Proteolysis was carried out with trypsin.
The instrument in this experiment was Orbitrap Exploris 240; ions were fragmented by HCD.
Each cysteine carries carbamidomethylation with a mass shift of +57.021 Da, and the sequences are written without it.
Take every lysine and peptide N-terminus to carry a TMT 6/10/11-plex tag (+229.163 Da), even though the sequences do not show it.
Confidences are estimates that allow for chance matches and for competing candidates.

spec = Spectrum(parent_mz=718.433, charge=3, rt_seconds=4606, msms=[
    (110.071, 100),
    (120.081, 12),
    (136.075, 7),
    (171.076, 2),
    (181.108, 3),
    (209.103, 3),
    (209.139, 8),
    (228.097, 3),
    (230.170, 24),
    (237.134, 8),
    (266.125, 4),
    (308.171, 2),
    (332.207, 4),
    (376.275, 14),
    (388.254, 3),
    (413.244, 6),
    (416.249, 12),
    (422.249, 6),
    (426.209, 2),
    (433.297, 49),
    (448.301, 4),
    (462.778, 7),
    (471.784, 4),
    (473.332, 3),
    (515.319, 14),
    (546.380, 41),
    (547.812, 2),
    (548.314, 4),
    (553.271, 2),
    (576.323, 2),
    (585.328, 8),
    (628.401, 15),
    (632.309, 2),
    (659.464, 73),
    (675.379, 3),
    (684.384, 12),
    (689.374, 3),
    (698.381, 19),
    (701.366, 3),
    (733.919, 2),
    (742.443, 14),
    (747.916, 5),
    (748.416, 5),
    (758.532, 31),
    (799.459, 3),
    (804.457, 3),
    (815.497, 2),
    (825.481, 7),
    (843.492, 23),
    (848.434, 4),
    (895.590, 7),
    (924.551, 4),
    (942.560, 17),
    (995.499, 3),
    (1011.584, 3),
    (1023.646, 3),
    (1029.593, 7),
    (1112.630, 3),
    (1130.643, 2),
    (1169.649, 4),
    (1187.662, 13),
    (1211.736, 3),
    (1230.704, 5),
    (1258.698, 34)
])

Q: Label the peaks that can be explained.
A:
ion	m/z
H immonium	110.071
internal-AH-CO	181.108
internal-AH	209.103
internal-HV-CO	209.139
whole tag	230.170
internal-HV	237.134
internal-GAH	266.125
internal-AHV	308.171
y1	376.275
a1	388.254
b1	416.249
y2	433.297
y6++	448.301
b2	515.319
y3	546.380
b3	628.401
y4	659.464
b11-H2O++	689.374
b11++	698.381
b4	742.443
b12++	747.916
b12++ isotope	748.416
y5	758.532
b13++	804.457
a5	815.497
b5-H2O	825.481
b5	843.492
y6	895.590
b6-H2O	924.551
b6	942.560
b7-H2O	1011.584
y8	1023.646
b7	1029.593
b8-H2O	1112.630
b8	1130.643
b9-H2O	1169.649
b9	1187.662
y10	1211.736
a10	1230.704
b10	1258.698

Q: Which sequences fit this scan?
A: WVLNTVSTGAHVLLGK
Chance of being right: 0.99
Alternative assignments: none in contention